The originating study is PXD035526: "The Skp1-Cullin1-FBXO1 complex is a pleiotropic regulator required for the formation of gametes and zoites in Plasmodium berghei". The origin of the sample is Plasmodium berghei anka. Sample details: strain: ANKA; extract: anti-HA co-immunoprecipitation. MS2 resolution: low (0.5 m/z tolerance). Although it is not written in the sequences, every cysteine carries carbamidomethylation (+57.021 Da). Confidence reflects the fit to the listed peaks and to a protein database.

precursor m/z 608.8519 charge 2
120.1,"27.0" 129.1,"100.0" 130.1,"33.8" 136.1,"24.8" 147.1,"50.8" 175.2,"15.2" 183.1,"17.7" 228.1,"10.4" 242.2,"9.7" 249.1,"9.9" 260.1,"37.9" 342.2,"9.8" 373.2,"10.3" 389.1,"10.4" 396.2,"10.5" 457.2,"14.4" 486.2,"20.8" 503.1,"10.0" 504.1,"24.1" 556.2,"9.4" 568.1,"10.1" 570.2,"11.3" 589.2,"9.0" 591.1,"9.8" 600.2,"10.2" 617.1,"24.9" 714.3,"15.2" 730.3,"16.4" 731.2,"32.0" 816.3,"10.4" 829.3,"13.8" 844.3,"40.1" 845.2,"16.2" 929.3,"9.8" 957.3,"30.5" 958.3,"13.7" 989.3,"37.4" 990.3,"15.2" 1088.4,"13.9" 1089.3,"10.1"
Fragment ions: y1 +K (147.1), y2 +I (260.1), y3 +I (373.2), y4 +L (486.2), y6 +LD (714.3), y7 +D (829.3), y8 +C (989.3), y9 +V (1088.4), b2 +KV (228.1), b4 +CD (503.1), b6 +LD (731.2), b7 +L (844.3), b8 +I (957.3), y1-18 (129.1), y2-18 (242.2), a7 (816.3), a8 (929.3), b7 iso1 (845.2), b8 iso1 (958.3), y8 iso1 (990.3), y9 iso1 (1089.3)
Suggested sequence: KVCDLDLIIK [0.99]
Mods: only the fixed ones | Elemental formula: C54H97N13O16S | Calculated monoisotopic mass: 1215.6897 Da | Bonds covered: 8 of 9 | Observed mass: 1215.689 Da